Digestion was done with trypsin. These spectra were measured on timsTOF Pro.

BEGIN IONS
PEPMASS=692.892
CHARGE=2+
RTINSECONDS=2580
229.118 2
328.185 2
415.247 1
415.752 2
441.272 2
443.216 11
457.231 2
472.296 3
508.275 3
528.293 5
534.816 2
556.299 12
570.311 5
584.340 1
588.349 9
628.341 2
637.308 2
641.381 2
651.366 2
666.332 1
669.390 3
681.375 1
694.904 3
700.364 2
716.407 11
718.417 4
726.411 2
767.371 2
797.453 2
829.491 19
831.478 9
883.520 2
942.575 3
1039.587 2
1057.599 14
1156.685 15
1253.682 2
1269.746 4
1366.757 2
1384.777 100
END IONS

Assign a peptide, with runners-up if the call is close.
1. DLVDILQGEVRK (prob. 99%)

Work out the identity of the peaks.
mz,ion
1384.777,precursor
829.491,y7
1156.685,y10
1057.599,y9
556.299,b5
443.216,b4
716.407,y6
588.349,y5
1269.746,y11
942.575,y8
669.390,b6
797.453,b7
328.185,b3
651.366,b6-H2O
229.118,b2
441.272,LVDI internal
1039.587,y9-H2O
415.247,y7²⁺

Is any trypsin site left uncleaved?
1 altogether: after R11.

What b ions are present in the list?
b2, b3, b4, b5, b6 and b7.

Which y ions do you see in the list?
y5, y6, y7, y8, y9, y10 and y11.